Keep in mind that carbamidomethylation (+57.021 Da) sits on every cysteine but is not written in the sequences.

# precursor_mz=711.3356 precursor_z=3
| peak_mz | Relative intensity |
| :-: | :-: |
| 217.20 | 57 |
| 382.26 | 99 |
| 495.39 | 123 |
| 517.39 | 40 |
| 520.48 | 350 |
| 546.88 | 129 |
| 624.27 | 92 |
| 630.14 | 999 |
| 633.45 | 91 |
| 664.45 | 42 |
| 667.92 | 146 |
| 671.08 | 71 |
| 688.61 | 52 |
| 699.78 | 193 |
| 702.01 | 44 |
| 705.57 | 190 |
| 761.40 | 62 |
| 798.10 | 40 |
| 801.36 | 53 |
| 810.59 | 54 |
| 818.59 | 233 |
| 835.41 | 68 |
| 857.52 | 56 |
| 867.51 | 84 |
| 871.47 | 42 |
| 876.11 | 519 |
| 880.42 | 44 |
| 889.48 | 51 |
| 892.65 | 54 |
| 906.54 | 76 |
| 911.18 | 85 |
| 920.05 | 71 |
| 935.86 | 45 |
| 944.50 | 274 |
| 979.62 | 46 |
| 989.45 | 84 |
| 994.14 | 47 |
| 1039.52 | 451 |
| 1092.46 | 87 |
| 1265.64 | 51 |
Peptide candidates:
- MLHDNQQGSSQPRQSGSFK (almost certain, 99%)
Formula: C87H138N30O31S
Theoretical neutral mass: 2130.9865 Da
Precursor mass error: -0.7 ppm
Intensity explained: 58%
Backbone bonds with an ion: 8 of 18
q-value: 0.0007
Protein: PDZ and LIM domain protein 3 (PDLIM3, A0A6J0UD35)
Position in protein: 236-254
Organism: Pogona vitticeps
Residues the ladder does not order: G8-Q11, P12-S17, F18-K19
Fragment ions: 906.54 [y8+], 1265.64 [y12+], 633.45 [y12++], 761.40 [y14++], 818.59 [y15++], 876.11 [y16++], 944.50 [y17++], 630.14 [y17+++], 667.92 [y18+++], 382.26 [b3+], 920.05 [b17++], 889.48 [y8-NH3+], 688.61 [y13-H2O++], 911.18 [b17-H2O++], 217.20 [a2+], 624.27 [y12-H2O++ or y17-H2O+++], 705.57 [prec-H2O+++]

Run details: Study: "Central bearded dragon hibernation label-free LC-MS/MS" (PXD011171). Sample source (organism): Pogona vitticeps. The digest was prepared with trypsin. Measured on Orbitrap Fusion Lumos. Fragment masses are of low resolution, good to about 0.5 m/z.